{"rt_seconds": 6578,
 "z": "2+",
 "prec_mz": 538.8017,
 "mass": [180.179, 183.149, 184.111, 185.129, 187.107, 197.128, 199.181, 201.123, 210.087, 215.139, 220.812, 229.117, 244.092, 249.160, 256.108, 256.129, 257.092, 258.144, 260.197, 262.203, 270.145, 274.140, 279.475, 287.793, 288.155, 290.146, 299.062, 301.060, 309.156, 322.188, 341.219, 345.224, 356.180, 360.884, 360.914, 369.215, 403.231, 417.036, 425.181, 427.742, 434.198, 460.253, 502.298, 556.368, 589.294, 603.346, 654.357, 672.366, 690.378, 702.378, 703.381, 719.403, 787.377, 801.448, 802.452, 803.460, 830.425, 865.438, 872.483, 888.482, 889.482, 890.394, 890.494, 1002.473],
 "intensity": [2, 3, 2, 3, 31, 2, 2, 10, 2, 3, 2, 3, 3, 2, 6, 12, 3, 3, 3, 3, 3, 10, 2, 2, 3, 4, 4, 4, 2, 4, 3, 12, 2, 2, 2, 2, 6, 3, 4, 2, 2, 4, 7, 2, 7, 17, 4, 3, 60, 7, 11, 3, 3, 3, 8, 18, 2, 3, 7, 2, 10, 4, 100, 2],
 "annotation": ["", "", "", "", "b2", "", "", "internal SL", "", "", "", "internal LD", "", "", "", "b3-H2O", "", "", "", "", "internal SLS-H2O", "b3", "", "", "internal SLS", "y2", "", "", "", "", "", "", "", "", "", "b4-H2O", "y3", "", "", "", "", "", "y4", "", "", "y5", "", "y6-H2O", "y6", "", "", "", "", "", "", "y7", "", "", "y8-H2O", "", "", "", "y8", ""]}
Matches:
1. SVSLSTVLDR, probability 99%
PTMs: none
Formula: C45H81N13O17
Monoisotopic mass: 1075.5873 Da
Precursor error: +1.4 ppm
Share of listed intensity explained: 64%
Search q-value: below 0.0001
Protein: MiaB-like tRNA modifying enzyme (CT0291.1, Q4W554)
Position in protein: 177-186
Stretches of unproven order: S1-V2, D9-R10

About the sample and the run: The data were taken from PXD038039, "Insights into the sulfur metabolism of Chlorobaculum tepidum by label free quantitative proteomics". Organism: Chlorobaculum tepidum TLS. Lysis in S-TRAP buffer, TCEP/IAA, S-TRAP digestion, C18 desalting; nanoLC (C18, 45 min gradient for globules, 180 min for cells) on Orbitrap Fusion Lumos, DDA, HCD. Sample details: material: whole cell lysate; time: 40 hours post incubation. Cleaved with trypsin. Fragmentation technique: HCD.